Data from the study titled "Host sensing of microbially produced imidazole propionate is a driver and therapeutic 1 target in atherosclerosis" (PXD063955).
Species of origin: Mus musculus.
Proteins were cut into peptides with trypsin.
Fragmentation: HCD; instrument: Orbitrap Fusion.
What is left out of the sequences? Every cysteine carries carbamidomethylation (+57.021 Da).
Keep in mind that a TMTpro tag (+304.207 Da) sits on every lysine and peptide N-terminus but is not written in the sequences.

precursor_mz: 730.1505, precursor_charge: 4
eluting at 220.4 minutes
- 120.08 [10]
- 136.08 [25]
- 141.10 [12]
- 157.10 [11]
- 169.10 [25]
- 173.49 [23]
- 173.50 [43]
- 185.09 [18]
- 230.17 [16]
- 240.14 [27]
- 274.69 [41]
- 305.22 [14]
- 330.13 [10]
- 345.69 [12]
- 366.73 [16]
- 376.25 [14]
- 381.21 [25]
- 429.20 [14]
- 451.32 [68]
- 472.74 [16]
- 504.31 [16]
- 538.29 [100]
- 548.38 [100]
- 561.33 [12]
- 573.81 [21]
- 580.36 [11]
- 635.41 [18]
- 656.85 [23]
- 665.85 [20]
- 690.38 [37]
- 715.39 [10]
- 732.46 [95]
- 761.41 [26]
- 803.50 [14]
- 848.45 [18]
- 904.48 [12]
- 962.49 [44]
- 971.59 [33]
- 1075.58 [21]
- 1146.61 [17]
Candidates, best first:
  AQGEASNLATTVAEEVAPAAPSPK, 99%
Modifications: only the fixed ones
Calculated monoisotopic mass: 2916.5690 Da
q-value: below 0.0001
Source protein: Armadillo repeat-containing X-linked protein 2 (Armcx2, Q6A058)
Organism: Mus musculus
Residues whose order the peaks leave open: T10-A17, P18-A19
Assigned peaks: 141.10: int. AP-CO; 157.10: int. PS-CO; 169.10: int. AP; 185.09: int. PS; 240.14: int. APA; 274.69: y(2)(2+); 305.22: intact tag; 330.13: int. AEE; 366.73: y(4)(2+); 376.25: b(1); 429.20: int. VAEE; 451.32: y(1); 504.31: b(2); 548.38: y(2); 561.33: b(3); 635.41: y(3); 690.38: b(4); 732.46: y(4); 761.41: b(5); 803.50: y(5); 848.45: b(6); 962.49: b(7); 971.59: y(7); 1075.58: b(8); 1146.61: b(9)